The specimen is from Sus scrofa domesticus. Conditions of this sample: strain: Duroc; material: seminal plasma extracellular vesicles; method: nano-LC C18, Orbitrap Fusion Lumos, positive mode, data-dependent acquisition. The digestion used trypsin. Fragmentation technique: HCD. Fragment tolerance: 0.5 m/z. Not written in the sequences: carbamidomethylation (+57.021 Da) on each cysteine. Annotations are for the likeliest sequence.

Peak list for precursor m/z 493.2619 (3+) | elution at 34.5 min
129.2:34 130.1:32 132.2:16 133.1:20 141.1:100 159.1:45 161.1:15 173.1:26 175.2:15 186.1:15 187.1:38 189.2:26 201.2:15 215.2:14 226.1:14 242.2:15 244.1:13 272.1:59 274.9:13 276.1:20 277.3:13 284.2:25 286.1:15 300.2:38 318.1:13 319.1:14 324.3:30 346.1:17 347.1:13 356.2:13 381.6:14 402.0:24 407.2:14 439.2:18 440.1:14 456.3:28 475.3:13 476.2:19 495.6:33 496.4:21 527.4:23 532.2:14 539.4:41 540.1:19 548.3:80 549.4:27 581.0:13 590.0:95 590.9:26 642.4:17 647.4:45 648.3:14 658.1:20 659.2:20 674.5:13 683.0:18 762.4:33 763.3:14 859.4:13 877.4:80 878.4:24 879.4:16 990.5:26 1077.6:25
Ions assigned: 175.2 (y1); 276.1 (y2); 548.3 (y5); 274.9 (y5^2); 647.4 (y6); 324.3 (y6^2); 762.4 (y7); 381.6 (y7^2); 877.4 (y8); 439.2 (y8^2); 990.5 (y9); 495.6 (y9^2); 1077.6 (y10); 539.4 (y10^2); 590.0 (y11^2); 683.0 (y12^2); 300.2 (b2); 859.4 (y8-H2O); 581.0 (y11-H2O^2); 407.2 (b7-H2O^2); 272.1 (a2); 159.1 (imm W); 549.4 (y5+i); 648.3 (y6+i); 763.3 (y7+i); 878.4 (y8+i)
Peptide call: IWTSIDDVGSKTR
Conf.: near certain
Other candidates: none in contention
Molecular formula: C64H104N18O22
Precursor error: +4.5 ppm
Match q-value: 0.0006
Protein's organism: Sus scrofa
Neutral mass: 1476.764 Da